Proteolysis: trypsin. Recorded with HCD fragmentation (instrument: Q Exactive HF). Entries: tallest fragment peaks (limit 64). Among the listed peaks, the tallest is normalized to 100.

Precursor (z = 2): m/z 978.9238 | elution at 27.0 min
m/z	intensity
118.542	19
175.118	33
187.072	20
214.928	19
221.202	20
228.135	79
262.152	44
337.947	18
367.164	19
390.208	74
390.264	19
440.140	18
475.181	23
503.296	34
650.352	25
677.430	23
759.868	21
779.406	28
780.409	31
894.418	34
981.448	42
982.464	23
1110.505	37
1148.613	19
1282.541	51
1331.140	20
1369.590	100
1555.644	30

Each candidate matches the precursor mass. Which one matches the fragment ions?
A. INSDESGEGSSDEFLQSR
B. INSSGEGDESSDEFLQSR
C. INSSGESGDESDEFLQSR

Option C, INSSGESGDESDEFLQSR. A count of matched b and y ions gives 9 for A, 11 for B and 13 for C.

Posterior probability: 99%
Ion assignments: y_12 1369.590 | b_2 228.135 | y_3 390.208 | y_11 1282.541 | y_2 262.152 | y_8 981.448 | y_9 1110.505 | y_7 894.418 | y_4 503.296 | y_1 175.118 | y_14 1555.644 | y_6 779.406 | y_5 650.352 | internal-GE 187.072